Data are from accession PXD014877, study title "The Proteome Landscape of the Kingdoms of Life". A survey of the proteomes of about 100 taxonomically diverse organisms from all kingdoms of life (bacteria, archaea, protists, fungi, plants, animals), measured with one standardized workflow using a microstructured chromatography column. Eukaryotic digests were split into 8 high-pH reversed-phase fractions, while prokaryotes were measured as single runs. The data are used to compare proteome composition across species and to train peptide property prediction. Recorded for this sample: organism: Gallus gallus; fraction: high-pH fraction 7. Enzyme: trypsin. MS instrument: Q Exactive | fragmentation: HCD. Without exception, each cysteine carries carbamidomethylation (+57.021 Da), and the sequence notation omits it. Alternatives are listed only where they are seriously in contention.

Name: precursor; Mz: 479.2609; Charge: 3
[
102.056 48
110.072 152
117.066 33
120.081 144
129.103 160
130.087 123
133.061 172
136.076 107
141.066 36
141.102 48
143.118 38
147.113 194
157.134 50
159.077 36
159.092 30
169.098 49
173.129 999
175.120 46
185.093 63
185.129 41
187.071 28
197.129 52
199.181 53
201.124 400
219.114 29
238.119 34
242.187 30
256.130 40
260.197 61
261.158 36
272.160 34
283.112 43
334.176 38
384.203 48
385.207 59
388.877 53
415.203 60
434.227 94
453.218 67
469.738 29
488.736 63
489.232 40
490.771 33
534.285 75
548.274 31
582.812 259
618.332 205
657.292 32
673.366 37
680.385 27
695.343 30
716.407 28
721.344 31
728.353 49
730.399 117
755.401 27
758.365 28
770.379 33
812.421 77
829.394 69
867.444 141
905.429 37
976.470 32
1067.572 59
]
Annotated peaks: 147.113 -> y(1) | 260.197 -> y(2) | 673.366 -> y(5) | 730.399 -> y(6) | 867.444 -> y(7) | 434.227 -> y(7)++ | 490.771 -> y(8)++ | 1067.572 -> y(9) | 534.285 -> y(9)++ | 582.812 -> y(10)++ | 388.877 -> y(10)+++ | 618.332 -> y(11)++ | 201.124 -> b(2) | 272.160 -> b(3) | 129.103 -> y(1)-H2O | 130.087 -> y(1)-NH3 | 242.187 -> y(2)-H2O | 173.129 -> a(2) | 141.102 -> internal AP-CO | 157.134 -> internal LA-CO | 169.098 -> internal AP | 185.093 -> internal PS | 185.129 -> internal LA | 238.119 -> internal APS-H2O | 256.130 -> internal APS | 261.158 -> internal FI | 102.056 -> E immonium | 110.072 -> H immonium | 120.081 -> F immonium
Proposed peptide: SLAPSIHGHEFIK (confident, 99%)
Mods: none; Theoretical neutral mass: 1434.7619 Da; Precursor error: -0.7 ppm; Bonds covered: 9 of 12; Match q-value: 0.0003; Taxon: Gallus gallus; Order not shown by the fragments: S1-L2, H9-F11